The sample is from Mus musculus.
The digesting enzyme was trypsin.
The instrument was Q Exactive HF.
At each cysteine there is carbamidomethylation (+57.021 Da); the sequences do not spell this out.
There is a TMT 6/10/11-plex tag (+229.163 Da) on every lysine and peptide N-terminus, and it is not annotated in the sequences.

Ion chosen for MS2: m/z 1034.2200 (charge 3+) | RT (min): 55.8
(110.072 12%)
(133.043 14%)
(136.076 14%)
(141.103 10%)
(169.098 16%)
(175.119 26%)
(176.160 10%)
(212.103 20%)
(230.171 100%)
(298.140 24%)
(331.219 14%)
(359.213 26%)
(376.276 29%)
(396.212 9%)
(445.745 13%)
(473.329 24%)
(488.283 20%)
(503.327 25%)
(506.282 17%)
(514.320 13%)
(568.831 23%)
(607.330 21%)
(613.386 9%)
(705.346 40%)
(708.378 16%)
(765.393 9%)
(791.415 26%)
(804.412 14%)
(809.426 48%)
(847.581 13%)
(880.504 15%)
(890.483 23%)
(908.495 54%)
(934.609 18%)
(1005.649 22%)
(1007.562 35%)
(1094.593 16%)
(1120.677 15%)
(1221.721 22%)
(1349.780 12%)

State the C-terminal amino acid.
K = lysine.

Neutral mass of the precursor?
It is 3099.638 Da, since (m/z − 1.00728) × 3 gives that value.

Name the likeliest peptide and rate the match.
EFTTTVVSCSPAELQTDASGGKK (0.99)

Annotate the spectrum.
133.043  immonium C(cam)
141.103  PA-CO internal
169.098  PA internal
230.171  cleaved tag
298.140  PAE internal
331.219  a1
359.213  b1
376.276  y1
503.327  y6++
506.282  b2
607.330  b3
708.378  b4
791.415  b5-H2O
809.426  b5
847.581  y4
880.504  y13++
890.483  b6-H2O
908.495  b6
934.609  y5
1005.649  y6
1007.562  b7
1094.593  b8
1120.677  y7
1221.721  y8
1349.780  y9

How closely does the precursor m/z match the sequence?
Against the calculated m/z of 1034.2195, the error is +0.5 ppm.